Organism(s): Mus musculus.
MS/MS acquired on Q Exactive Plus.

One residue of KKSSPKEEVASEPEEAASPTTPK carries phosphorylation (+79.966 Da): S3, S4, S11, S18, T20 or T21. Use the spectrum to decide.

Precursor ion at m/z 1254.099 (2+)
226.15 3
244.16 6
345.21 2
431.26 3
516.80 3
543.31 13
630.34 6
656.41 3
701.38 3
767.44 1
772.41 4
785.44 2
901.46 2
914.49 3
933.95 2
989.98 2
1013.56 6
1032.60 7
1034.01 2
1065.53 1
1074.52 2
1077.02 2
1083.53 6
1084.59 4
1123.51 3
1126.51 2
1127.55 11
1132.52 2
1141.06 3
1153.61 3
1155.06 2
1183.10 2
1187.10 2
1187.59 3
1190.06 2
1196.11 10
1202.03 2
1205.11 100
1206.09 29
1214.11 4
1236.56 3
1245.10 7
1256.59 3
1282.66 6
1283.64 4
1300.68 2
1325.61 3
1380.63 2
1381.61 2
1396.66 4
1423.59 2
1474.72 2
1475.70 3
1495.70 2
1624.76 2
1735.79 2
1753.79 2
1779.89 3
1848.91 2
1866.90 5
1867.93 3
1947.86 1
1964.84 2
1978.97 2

The modification is on S11: KKSSPKEEVAS(ph)EPEEAASPTTPK. Looking at b8 at 914.49, b9 at 1013.56 and b10 at 1084.59, the match is with S11, not with S4. Modification at S11 explains y6 at 630.34, y8 at 772.41 and y11 at 1127.55; modification at S18 does not. The observation of b8 at 914.49, b9 at 1013.56 and b10 at 1084.59 is consistent with S11 and inconsistent with S3.

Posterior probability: 0.99
Explained peaks:
- 226.15: y2-H2O
- 244.16: y2
- 345.21: y3
- 431.26: b4
- 543.31: y5
- 630.34: y6
- 656.41: b6
- 701.38: y7
- 767.44: b7-H2O
- 772.41: y8
- 785.44: b7
- 901.46: y9
- 914.49: b8
- 933.95: b18-H3PO4^2
- 989.98: y19-H3PO4^2
- 1013.56: b9
- 1077.02: y21-H3PO4^2
- 1083.53: b21-H3PO4^2
- 1084.59: b10
- 1123.51: b21-H2O^2
- 1127.55: y11
- 1132.52: b21^2
- 1141.06: y22-H3PO4^2
- 1153.61: b11-H3PO4
- 1190.06: y22^2
- 1205.11: precursor-H3PO4^2
- 1245.10: precursor-H2O^2
- 1256.59: y12
- 1282.66: b12-H3PO4
- 1283.64: b12-H3PO4 isotope
- 1325.61: y13-H3PO4
- 1380.63: b12
- 1381.61: b12 isotope
- 1396.66: y14-H3PO4
- 1423.59: y13
- 1495.70: y15-H3PO4
- 1624.76: y16-H3PO4
- 1735.79: b15
- 1753.79: y17-H3PO4
- 1779.89: b17-H3PO4
- 1866.90: b18-H3PO4
- 1867.93: b18-H3PO4 isotope
- 1947.86: b18-NH3
- 1964.84: b18
- 1978.97: y19-H3PO4